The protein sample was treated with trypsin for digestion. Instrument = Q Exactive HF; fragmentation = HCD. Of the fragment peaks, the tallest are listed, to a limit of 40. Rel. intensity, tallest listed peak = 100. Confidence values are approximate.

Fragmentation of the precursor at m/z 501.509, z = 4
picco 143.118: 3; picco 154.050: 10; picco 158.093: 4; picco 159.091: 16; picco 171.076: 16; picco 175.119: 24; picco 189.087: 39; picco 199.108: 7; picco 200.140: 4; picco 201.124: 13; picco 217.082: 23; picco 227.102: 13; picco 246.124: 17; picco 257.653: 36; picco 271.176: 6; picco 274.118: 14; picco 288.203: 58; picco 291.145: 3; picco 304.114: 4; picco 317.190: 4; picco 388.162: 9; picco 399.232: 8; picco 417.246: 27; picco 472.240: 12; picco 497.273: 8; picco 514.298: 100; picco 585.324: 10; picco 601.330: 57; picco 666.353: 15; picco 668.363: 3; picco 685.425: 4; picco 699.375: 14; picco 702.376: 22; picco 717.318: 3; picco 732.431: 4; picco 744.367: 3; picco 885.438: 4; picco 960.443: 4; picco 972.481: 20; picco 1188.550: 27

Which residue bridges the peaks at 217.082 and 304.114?
The gap equals 87.032 and corresponds to serine (S), which has a residue mass of 87.032.

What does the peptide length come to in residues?
The peptide is 17 residues long.

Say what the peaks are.
158.093 is y1-NH3+, 159.091 is immonium W, 175.119 is y1+, 189.087 is a2+, 199.108 is int. PE-CO, 217.082 is b2+, 227.102 is int. PE, 246.124 is int. SW-CO, 257.653 is y4++, 271.176 is y2-NH3+, 274.118 is int. SW, 288.203 is y2+, 304.114 is b3+, 388.162 is int. SWN, 399.232 is y3-H2O+, 417.246 is y3+, 472.240 is int. KDLD, 497.273 is y4-NH3+, 514.298 is y4+, 601.330 is y5+, 702.376 is y6+, 717.318 is b6+, 960.443 is b8+, 1188.550 is b10+

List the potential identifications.
SESWNLKDLDITSPELR (firm, 99%)